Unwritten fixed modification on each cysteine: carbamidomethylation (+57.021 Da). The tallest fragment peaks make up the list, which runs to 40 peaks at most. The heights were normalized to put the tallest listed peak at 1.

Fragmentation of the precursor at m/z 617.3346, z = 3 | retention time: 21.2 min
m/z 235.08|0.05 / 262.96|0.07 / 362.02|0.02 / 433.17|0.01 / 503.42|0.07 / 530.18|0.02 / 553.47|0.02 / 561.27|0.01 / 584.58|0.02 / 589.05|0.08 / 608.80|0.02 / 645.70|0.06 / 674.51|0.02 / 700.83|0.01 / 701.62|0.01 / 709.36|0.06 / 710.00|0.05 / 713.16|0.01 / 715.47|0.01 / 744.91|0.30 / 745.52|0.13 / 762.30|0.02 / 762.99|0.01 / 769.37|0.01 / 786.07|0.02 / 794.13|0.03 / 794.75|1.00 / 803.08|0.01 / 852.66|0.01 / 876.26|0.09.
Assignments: a2 at 235.08, b2 at 262.96, b3 at 362.02, y15(3+) at 530.18, y11(2+) at 589.05, y12(2+) at 645.70, y13(2+) at 709.36, y14(2+) at 744.91, b7 at 745.52, y15(2+) at 794.75, y16(2+) at 876.26
Candidate sequences:
* VYVAQIAM(+15.99)GADKNQVVK (confidence 99%)
Molecular formula: C81H136N22O25S | Error: +2.8 ppm | Matched intensity: 84% | Cleavages seen: 7 of 16 | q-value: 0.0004 | Protein: Pyruvate:ferredoxin oxidoreductase (nifJ_3, A0A136WEC6) | Observed mass: 1848.982 Da | Order not fixed by the main ion series: M8-K17

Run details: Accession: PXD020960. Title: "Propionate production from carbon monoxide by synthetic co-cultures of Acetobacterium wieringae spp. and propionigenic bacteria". Species in the dataset: Acetobacterium wieringae and Anaerotignum neopropionicum DSM 3847. Digestion protease: trypsin. Instrument: LTQ Orbitrap (fragmentation by CID). Low-resolution MS/MS; allow 0.5 m/z on fragment masses.